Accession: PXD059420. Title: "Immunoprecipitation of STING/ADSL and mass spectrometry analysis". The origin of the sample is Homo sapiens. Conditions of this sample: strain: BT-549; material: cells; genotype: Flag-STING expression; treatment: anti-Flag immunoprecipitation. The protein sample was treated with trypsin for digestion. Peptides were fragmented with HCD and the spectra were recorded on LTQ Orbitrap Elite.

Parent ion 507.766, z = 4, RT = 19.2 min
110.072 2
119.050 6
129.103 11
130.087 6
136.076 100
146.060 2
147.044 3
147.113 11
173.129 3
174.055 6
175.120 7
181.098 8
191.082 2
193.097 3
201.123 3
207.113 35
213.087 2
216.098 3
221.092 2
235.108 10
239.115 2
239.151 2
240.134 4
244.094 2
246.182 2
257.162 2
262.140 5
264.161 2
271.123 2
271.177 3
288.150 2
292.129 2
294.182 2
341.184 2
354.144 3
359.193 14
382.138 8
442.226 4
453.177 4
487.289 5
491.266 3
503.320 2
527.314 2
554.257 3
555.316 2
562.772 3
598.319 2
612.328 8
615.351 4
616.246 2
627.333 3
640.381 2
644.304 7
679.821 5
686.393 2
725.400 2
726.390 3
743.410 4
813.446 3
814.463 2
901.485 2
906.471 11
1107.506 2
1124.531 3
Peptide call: MRPGLGYNEEQIHKLDK, probability 0.99
Formula: C88H142N26O27S
Share of listed intensity explained: 43%
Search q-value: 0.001
From protein: Inhibitor of nuclear factor kappa-B kinase subunit epsilon (IKBKE, Q14164)
Protein's organism: Homo sapiens
Measured neutral mass: 2027.035 Da
Residues the ladder does not order: M1-R2, P3-G4, N8-I12, K14-L15
Explained peaks:
imm. Y 136.076
y1 147.113
y1-H2O 129.103
b6 612.328
y1-NH3 130.087
y2 262.140
b4 442.226
y10++ 627.333
b5 555.316
b2-NH3 271.123
y4 503.320
imm. H 110.072
y5 640.381
b2 288.150
a5 527.314